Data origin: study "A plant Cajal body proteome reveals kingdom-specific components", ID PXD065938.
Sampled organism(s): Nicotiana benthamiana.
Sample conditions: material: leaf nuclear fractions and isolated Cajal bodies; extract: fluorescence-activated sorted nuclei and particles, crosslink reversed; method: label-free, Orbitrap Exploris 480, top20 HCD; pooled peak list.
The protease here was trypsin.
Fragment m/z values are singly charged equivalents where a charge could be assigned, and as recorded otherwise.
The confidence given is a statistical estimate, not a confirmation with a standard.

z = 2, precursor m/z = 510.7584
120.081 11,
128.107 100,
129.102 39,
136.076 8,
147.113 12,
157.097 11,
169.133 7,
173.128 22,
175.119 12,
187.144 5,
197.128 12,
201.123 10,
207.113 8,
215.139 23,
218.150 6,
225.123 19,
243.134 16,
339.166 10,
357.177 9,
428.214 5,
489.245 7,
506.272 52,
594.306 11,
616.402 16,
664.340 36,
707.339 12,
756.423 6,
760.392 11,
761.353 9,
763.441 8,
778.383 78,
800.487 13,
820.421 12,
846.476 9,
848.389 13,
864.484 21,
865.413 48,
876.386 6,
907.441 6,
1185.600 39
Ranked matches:
1) (ac)-LSNASPSFR | fairly confident, 85%
2) none of these | doubtful, 15%
Elemental formula: C44H69N13O15
Monoisotopic mass: 1019.5036 Da
Explained intensity: 59%
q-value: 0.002
Measured neutral mass: 1019.502 Da
Ions assigned:
120.081 11 <Imm-F>,
128.107 100 <a1>,
129.102 39 <?>,
136.076 8 <?>,
147.113 12 <?>,
157.097 11 <?>,
169.133 7 <?>,
173.128 22 <?>,
175.119 12 <y1>,
187.144 5 <?>,
197.128 12 <?>,
201.123 10 <?>,
207.113 8 <?>,
215.139 23 <a2>,
218.150 6 <?>,
225.123 19 <b2-H2O>,
243.134 16 <b2>,
339.166 10 <b3-H2O>,
357.177 9 <b3>,
428.214 5 <b4>,
489.245 7 <y4-NH3>,
506.272 52 <y4>,
594.306 11 <?>,
616.402 16 <?>,
664.340 36 <y6>,
707.339 12 <?>,
756.423 6 <?>,
760.392 11 <?>,
761.353 9 <y7-NH3>,
763.441 8 <?>,
778.383 78 <y7>,
800.487 13 <?>,
820.421 12 <?>,
846.476 9 <?>,
848.389 13 <y8-NH3>,
864.484 21 <?>,
865.413 48 <y8>,
876.386 6 <?>,
907.441 6 <?>,
1185.600 39 <?>